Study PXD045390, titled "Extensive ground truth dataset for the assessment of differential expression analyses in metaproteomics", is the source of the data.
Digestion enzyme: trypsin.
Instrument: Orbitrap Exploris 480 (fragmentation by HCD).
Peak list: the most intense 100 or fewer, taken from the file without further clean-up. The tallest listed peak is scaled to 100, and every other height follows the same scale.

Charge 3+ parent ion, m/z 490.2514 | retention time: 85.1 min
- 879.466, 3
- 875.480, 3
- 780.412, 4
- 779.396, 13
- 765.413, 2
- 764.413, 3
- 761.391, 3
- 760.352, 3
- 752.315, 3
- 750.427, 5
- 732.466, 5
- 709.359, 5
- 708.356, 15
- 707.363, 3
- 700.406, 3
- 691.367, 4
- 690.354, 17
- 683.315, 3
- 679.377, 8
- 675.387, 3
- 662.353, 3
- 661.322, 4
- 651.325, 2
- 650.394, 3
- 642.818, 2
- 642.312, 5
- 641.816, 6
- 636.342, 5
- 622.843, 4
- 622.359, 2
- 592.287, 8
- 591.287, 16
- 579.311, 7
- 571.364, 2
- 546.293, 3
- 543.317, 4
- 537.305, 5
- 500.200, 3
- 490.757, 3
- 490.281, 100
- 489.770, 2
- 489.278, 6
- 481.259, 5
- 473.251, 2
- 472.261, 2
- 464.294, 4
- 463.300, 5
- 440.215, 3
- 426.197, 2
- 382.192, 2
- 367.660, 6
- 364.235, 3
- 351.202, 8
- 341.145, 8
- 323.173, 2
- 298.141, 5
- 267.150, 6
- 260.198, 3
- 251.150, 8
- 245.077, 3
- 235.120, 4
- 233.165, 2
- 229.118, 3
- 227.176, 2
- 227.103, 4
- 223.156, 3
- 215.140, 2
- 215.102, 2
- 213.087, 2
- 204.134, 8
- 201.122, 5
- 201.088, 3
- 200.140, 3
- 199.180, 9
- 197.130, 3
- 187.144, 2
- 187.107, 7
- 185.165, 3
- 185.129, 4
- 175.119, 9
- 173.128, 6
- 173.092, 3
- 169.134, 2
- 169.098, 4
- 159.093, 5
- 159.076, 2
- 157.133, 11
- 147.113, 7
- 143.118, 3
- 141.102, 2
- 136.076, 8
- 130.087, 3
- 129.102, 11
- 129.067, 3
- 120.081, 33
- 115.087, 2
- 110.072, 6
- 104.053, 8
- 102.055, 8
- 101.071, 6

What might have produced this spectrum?
#1 LHPENVAEDLFGK	99%

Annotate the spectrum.
147.11 = y1 | 204.13 = y2 | 351.20 = y3 | 579.31 = y5 | 708.36 = y6 | 779.40 = y7 | 251.15 = b2 | 591.29 = b5 | 690.35 = b6 | 761.39 = b7 | 129.10 = y1-H2O | 130.09 = y1-NH3 | 187.11 = y2-NH3 | 223.16 = a2 | 341.15 = PEN internal | 440.22 = PENV internal | 102.06 = imm. E | 110.07 = imm. H | 120.08 = imm. F | 592.29 = b5 isotope | 709.36 = y6 isotope

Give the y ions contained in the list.
y1, y2, y3, y5, y6 and y7.

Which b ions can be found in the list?
b2, b5, b6 and b7.